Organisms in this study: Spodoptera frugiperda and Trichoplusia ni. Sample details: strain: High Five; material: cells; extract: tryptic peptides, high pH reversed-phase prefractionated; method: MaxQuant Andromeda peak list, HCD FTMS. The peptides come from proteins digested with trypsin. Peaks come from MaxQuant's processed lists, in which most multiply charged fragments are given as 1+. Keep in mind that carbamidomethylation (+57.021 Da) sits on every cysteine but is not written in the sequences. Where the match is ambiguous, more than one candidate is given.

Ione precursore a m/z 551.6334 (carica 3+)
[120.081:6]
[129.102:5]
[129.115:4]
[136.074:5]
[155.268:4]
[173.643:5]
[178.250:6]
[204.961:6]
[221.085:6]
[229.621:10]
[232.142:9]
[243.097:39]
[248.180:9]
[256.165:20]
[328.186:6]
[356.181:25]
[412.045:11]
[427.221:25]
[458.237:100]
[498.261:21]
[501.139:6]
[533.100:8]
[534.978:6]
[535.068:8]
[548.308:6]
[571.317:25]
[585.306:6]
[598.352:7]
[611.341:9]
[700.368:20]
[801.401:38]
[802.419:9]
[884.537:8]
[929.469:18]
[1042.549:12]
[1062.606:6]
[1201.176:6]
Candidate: [Acetyl]-AELAALLQTEIPEGR - 0.99
Modified residues: acetylation on the N-terminus
Theoretical neutral mass: 1651.8781 Da
Explained intensity: 73%
Cleavages seen: 11 of 14
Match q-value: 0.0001
Precursor neutral mass: 1651.878 Da
Matched peaks:
* 129.115 = immonium R
* 229.621 = y4^2+
* 232.142 = y2
* 243.097 = b2
* 256.165 = int(LAA)
* 328.186 = a3
* 356.181 = b3
* 427.221 = b4
* 458.237 = y4
* 498.261 = b5
* 571.317 = y5
* 611.341 = b6
* 700.368 = y6
* 801.401 = y7
* 929.469 = y8
* 1042.549 = y9